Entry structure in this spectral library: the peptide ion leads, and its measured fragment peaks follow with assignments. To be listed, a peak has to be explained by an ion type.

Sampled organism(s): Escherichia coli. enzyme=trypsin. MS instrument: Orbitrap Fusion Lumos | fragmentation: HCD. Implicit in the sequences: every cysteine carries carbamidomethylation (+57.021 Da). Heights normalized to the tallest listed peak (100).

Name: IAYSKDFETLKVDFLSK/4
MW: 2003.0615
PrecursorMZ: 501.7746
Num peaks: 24
157.134 20 a2
185.129 19 b2
201.124 4 internal LS
207.113 8 internal AY-CO
216.135 4 y2-H2O
234.146 7 y2
235.108 4 internal AY
418.749 3 y7++
494.299 4 y4
523.958 4 y13+++
525.816 5 y9++
552.968 10 y14+++
607.323 100 y15+++
631.002 77 y16+++
663.871 3 y11++
708.395 8 y6
721.385 7 y12++
721.886 7 y12++ M+1
785.433 6 y13++
785.933 6 y13++ M+1
819.942 2 y14-H2O++
828.948 15 y14++
836.490 7 y7
1055.505 2 b9
Probability: 99%